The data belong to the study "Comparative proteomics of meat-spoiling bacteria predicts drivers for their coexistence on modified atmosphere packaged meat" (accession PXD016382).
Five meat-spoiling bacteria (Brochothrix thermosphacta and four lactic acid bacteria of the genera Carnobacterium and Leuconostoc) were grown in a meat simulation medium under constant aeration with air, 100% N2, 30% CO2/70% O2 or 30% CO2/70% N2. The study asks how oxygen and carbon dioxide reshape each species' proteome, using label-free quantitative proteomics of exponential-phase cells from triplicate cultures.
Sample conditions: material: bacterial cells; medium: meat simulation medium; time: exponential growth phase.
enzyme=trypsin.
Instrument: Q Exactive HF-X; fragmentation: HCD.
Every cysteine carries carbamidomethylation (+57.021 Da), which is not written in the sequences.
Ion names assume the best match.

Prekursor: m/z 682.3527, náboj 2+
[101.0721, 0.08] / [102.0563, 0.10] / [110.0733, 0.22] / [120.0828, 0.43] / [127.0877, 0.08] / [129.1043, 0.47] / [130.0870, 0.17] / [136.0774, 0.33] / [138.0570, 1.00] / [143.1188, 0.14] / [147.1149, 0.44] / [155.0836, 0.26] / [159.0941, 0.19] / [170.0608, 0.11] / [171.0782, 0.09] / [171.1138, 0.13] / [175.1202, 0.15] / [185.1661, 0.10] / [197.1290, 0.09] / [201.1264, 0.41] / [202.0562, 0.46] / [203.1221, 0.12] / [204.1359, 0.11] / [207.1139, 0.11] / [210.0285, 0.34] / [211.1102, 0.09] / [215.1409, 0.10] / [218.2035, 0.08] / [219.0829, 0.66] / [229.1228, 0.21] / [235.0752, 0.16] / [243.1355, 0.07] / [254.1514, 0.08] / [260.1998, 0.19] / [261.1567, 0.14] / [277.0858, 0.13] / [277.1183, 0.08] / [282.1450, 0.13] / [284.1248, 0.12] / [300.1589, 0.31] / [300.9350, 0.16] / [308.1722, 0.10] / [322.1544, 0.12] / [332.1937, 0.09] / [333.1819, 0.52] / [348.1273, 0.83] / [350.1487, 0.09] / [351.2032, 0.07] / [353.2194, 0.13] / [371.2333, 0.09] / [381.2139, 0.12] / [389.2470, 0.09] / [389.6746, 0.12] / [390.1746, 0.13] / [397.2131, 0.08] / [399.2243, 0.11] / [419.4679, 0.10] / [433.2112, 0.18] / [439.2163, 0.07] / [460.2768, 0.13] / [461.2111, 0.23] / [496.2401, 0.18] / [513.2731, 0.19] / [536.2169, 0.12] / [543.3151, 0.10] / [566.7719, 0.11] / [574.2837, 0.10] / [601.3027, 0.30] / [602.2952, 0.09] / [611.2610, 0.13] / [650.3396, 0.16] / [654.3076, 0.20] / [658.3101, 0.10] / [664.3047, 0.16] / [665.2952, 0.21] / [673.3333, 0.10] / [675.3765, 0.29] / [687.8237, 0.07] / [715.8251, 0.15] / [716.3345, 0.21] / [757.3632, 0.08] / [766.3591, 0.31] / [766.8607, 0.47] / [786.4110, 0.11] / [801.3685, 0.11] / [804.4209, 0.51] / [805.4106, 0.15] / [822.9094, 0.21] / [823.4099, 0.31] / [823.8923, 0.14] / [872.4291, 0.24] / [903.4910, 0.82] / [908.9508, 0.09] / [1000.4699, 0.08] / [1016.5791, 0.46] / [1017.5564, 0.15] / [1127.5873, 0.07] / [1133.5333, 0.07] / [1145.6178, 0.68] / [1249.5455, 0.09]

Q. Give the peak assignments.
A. 101.0721 is imm(Q), 102.0563 is imm(E), 129.1043 is y1-H2O, 130.0870 is y1-NH3, 147.1149 is y1, 155.0836 is b2-CH4SO, 219.0829 is b2, 260.1998 is y2, 348.1273 is b3, 371.2333 is y3-H2O, 389.2470 is y3, 390.1746 is internal M(ox)EI, 397.2131 is b4-CH4SO, 461.2111 is b4, 675.3765 is y6, 786.4110 is y7-H2O, 804.4209 is y7, 903.4910 is y8, 1016.5791 is y9, 1145.6178 is y10

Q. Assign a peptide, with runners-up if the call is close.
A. {"AM(ox)EIVESQAELK": "99%"}

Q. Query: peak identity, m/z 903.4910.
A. The identity of the m/z 903.4910 peak is y8: the last 8 residues (VESQAELK), charge 1+.

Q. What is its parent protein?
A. Carbamoyl phosphate synthase large chain (pyrAB, A0A2X0QH14, Brochothrix thermosphacta), residues 716 to 727; it is shared, with other genes numbering 1.